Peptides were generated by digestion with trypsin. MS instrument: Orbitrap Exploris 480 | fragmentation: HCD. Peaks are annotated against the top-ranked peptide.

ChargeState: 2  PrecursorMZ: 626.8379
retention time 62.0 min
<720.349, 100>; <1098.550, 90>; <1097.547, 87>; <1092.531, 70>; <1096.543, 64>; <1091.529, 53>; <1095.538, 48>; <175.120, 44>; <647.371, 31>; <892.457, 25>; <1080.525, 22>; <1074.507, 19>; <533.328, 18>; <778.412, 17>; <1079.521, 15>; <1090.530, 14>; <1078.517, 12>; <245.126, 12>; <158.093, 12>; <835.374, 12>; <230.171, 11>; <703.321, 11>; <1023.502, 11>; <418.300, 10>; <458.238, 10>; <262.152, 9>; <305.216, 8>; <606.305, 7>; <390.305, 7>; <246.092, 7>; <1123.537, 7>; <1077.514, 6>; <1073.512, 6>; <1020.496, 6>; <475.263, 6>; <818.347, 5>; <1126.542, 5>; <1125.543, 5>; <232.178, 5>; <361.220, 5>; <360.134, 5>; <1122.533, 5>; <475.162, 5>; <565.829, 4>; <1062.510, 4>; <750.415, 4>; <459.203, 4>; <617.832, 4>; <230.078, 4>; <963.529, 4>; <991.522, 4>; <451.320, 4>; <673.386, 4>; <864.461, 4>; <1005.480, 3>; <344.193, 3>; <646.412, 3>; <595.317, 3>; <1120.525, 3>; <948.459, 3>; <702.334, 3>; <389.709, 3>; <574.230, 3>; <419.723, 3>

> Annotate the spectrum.
- y1 +R, 175.120
- y2 +S, 262.152
- y3 +V, 361.220
- y4 +N, 475.263
- y5 +M, 606.305
- y6 +N, 720.349
- y7 +D, 835.374
- b1 +(+304.21)-L, 418.300
- b2 +D, 533.328
- b3 +N, 647.371
- b4 +M, 778.412
- b5 +N, 892.457
- b6 +V, 991.522
- y1-NH3, 158.093
- y2-NH3, 245.126
- y3-NH3, 344.193
- y4-NH3, 458.238
- y6-H2O, 702.334
- y6-NH3, 703.321
- y7-NH3, 818.347
- a1, 390.305
- a4, 750.415
- a5, 864.461
- a6, 963.529
- parent-H2O²⁺, 617.832
- int(NMN), 360.134
- int(NMNV), 459.203
- int(DNMN), 475.162
- tag ion, 305.216

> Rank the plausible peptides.
(+304.21)-LDNMNVSR
Certainty: 99%
Close rivals: none

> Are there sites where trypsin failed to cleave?
The peptide contains none.